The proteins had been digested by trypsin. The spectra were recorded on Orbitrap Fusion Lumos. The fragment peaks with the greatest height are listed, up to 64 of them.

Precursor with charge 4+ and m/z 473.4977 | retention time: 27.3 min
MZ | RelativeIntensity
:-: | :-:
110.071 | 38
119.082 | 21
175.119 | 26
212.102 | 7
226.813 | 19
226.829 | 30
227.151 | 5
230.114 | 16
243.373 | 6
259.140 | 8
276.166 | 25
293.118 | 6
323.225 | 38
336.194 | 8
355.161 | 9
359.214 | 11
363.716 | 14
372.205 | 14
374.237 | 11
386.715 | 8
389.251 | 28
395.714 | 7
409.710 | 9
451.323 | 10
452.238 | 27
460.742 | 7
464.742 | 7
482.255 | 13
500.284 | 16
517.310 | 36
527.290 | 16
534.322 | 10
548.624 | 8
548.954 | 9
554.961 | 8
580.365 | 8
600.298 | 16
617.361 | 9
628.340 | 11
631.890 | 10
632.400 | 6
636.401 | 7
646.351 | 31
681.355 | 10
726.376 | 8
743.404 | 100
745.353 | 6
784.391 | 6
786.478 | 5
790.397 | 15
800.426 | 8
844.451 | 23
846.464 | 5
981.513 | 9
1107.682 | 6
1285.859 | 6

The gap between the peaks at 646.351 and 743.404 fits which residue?
A gap of 97.053 fits proline (P), residue mass 97.053.

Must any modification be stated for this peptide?
Yes, specifically a TMTpro tag on the N-terminus and oxidation on M3.

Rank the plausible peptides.
(tmtpro)-TQM(ox)SAAHTPEQITR
Assignment confidence: 0.99
Not ruled out: none

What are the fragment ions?
110.071 imm(H) | 175.119 y1 | 212.102 internal SAA-H2O | 230.114 internal SAA | 259.140 y2-NH3 | 276.166 y2 | 355.161 internal PEQ | 372.205 y6++ | 389.251 y3 | 482.255 y8-H2O++ | 500.284 y4-NH3 | 517.310 y4 | 534.322 b2 | 617.361 b3-CH4SO | 628.340 y5-H2O | 646.351 y5 | 681.355 b3 | 726.376 y6-NH3 | 743.404 y6 | 844.451 y7 | 846.464 b6-CH4SO | 981.513 y8

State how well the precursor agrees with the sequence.
+1.4 ppm, based on a calculated m/z of 473.4970.